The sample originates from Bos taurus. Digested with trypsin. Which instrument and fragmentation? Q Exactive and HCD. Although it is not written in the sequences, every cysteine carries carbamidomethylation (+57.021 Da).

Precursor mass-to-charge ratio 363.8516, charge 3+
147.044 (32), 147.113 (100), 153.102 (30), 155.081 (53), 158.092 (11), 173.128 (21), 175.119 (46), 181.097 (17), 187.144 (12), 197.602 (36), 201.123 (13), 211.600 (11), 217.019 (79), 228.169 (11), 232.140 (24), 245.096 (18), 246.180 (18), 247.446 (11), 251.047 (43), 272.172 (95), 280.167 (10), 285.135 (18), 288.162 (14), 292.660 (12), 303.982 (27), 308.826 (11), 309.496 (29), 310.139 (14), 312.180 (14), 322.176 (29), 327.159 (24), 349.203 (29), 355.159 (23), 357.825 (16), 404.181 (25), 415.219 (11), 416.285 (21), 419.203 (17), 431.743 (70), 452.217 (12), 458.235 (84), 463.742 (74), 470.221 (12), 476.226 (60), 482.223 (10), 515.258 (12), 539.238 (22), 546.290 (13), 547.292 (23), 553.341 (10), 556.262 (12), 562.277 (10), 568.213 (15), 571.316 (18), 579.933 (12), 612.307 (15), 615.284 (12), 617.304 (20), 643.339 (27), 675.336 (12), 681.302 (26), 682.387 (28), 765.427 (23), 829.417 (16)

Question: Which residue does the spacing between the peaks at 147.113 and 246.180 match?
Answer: Gap 99.067: valine (V), residue mass 99.068.

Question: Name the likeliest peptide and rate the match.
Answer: YPM(ox)EHGIVK (high)

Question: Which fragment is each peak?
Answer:
mz,ion
147.113,y1
228.169,y2-H2O
246.180,y2
309.496,y8(3+)
415.219,y7(2+)
416.285,y4
431.743,y8-CH4SO(2+)
463.742,y8(2+)
553.341,y5
682.387,y6
765.427,y7-CH4SO
829.417,y7